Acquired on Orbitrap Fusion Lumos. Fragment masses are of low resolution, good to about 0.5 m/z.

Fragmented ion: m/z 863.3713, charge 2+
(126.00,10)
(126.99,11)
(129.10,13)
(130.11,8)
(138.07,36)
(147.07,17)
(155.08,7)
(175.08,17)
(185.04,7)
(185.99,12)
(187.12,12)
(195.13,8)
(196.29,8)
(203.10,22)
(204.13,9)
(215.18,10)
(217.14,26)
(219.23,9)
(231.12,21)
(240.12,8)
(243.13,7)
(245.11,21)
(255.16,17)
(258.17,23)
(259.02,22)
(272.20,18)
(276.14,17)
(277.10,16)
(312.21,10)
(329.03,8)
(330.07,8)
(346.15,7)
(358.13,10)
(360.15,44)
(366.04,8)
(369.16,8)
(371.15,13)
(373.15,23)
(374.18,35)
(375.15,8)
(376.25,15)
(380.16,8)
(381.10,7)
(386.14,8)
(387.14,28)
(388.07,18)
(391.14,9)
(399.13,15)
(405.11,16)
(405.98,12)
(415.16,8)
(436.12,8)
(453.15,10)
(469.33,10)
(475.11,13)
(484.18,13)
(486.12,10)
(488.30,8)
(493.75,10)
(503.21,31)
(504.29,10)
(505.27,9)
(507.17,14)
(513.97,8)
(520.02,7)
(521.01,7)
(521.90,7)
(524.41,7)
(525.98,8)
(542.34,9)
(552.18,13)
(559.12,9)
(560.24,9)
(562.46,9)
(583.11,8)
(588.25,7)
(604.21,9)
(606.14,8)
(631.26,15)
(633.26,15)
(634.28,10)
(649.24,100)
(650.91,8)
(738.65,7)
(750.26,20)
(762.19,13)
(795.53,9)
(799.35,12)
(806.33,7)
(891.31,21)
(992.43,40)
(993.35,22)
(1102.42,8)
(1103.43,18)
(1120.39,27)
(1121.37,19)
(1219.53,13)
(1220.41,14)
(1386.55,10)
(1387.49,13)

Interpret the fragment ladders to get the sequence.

At charge 2+, a precursor m/z of 863.3713 gives a neutral mass of 1724.728 Da.

Here is the y series, read from the C-terminus and starting from water plus a proton (19.018):
y1 175.08: +156.06 = R
y2 272.20: +97.12 = P
y3 373.15: +100.95 = T
y5 633.26: +260.11 = maybe E + M, or F + L/I, or L/I + M(+15.99), or P + Y; order not shown
y6 762.19: +128.93 = E
y7 891.31: +129.12 = E
y8 992.43: +101.12 = T
y9 1120.39: +127.96 = K/Q
y10 1219.53: +99.14 = V
Mass difference, last y ion to MH+: 506.21 = residues not identified by this step

b ions read from the N-terminal end; the starting point is a proton (1.007):
b2 231.12: +230.11 = maybe D + D, or E + T, or M + V; order not shown
b3 360.15: +129.03 = E
b4 507.17: +147.02 = maybe F, or M(+15.99)
b5 606.14: +98.97 = V

The steps fix (230.11 Da)E(147.02 Da)V(K/Q)TEE(260.11 Da)TPR, where a mass stands for residues that they leave open.

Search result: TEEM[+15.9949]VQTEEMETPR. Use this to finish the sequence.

TE accounts for the 230.11 gap (calc. 230.090).
M[+15.9949] accounts for the 147.02 gap (calc. 147.035).
ME accounts for the 260.11 gap (calc. 260.083).
Whole peptide: calculated 1724.723 Da, measured 1724.728.

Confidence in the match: very strong, 99%
Peak assignments:
mz,ion
175.08,y1
272.20,y2
373.15,y3
633.26,y5
762.19,y6
891.31,y7
992.43,y8
1120.39,y9
1219.53,y10
231.12,b2
360.15,b3
507.17,b4
606.14,b5
255.16,y2-17
484.18,y4-18
1102.42,y9-18
1103.43,y9-17
588.25,b5-18
203.10,a2
993.35,y8 13C
1121.37,y9 13C